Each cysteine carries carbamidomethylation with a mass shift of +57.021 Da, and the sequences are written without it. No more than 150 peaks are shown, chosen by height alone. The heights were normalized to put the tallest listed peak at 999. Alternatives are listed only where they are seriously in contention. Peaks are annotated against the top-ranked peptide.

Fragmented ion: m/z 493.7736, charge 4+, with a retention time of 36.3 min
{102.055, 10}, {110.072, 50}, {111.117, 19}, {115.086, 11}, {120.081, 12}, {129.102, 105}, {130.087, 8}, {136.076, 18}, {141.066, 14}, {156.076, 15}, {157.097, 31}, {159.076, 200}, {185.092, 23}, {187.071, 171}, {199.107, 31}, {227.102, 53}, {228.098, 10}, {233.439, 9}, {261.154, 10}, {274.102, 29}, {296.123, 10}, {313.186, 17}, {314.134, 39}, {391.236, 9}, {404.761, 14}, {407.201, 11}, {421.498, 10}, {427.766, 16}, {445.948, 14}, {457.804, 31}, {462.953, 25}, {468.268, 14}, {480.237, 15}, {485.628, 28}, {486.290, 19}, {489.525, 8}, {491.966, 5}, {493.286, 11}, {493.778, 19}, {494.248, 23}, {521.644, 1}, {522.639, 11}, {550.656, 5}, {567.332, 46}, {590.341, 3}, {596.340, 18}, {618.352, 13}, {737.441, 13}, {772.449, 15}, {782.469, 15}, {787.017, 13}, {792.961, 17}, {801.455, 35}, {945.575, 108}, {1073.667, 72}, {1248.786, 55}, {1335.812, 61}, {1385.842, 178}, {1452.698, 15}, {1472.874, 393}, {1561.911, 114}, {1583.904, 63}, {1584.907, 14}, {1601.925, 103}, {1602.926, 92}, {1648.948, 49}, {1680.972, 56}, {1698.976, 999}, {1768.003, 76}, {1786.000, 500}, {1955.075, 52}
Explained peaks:
156.076 → y1
945.575 → y8
1073.667 → y9
1385.842 → y12
1472.874 → y13
1601.925 → y14
801.455 → y14^2+
1698.976 → y15
1786.000 → y16
187.071 → b2
274.102 → b3
1583.904 → y14-H2O
1680.972 → y15-H2O
1768.003 → y16-H2O
159.076 → a2
157.097 → internal SP-CO
185.092 → internal SP
199.107 → internal PE-CO
227.102 → internal PE
296.123 → internal SPE-H2O
313.186 → internal PSK
314.134 → internal SPE
102.055 → imm(E)
110.072 → imm(H)
1584.907 → y14-H2O iso1
1602.926 → y14 iso1
Ranking:
  DASPESPSKKGPIPIRRH [90%]
Mods: none | Monoisotopic mass: 1971.0650 Da | Mass error: +0.1 ppm | Cleavages seen: 8 of 17 | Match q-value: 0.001 | Taxon: Homo sapiens | Neutral mass: 1971.065 Da

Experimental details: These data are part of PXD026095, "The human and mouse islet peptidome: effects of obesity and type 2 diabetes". Species listed for the study: Homo sapiens and Mus musculus. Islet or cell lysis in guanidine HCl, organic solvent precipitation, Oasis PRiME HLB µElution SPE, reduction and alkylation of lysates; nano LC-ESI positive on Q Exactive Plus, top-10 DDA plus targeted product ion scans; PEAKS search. There was no protease digestion in this experiment.